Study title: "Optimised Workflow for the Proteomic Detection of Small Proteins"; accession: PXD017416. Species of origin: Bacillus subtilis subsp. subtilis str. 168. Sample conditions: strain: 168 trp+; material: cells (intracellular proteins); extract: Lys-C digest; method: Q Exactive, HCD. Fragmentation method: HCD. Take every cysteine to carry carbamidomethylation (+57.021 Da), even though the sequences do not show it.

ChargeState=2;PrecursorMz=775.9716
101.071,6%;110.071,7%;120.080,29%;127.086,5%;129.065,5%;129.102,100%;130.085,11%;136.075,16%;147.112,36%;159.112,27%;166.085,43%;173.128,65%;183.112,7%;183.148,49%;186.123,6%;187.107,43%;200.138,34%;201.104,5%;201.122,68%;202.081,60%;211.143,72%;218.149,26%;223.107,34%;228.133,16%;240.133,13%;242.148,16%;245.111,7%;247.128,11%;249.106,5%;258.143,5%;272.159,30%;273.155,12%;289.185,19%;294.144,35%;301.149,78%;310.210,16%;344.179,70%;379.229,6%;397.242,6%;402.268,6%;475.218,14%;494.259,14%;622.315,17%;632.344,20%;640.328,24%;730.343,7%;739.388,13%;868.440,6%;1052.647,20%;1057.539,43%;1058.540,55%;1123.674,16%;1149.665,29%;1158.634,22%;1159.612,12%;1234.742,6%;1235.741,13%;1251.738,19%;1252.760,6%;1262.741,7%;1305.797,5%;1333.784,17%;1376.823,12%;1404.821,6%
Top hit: SVLQAPVRNLALAAK - 0.99
PTMs: none; Chemical formula: C69H123N21O19; Error: -1.1 ppm; Bond coverage: 8 of 14; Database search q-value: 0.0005; Taxon: Bacillus subtilis; Measured neutral mass: 1549.929 Da; Residues whose order the peaks leave open: S1-V2, P6-A11
Assigned peaks:
| m/z | ion |
|---|---|
| 129.102 | y_1-18 |
| 201.122 | y_2-17 |
| 187.107 | b_2 |
| 147.112 | y_1 |
| 200.138 | y_2-18 |
| 272.159 | y_3-17 |
| 1149.665 | b_11 |
| 159.112 | a_2 |
| 218.149 | y_2 |
| 1052.647 | y_10 |
| 289.185 | y_3 |
| 1251.738 | y_12 |
| 1333.784 | b_13 |
| 1123.674 | y_11 |
| 1376.823 | a_14 |
| 130.085 | y_1-17 |
| 1262.741 | b_12 |
| 101.071 | Q immonium |
| 1404.821 | b_14 |
| 402.268 | y_4 |
| 1305.797 | a_13 |